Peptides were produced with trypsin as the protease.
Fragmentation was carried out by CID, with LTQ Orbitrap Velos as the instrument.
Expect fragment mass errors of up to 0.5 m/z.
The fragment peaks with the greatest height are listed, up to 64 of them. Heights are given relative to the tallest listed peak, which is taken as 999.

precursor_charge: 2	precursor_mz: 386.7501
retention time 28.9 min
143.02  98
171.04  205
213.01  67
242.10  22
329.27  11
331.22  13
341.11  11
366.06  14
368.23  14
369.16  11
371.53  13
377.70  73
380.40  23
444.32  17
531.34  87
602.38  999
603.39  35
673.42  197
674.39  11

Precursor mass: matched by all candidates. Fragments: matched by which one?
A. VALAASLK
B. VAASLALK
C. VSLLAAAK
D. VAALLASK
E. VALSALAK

VAASLALK, option B. Compare the matched b and y ions: 3 for A, 8 for B, 1 for C, 5 for D and 5 for E.

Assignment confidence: 0.99
Peak assignments: y6+ (602.38), b2+ (171.04), y7+ (673.42), a2+ (143.02), y5+ (531.34), p-H2O++ (377.70), y6+ isotope (603.39), b3+ (242.10), y3+ (331.22), y7+ isotope (674.39)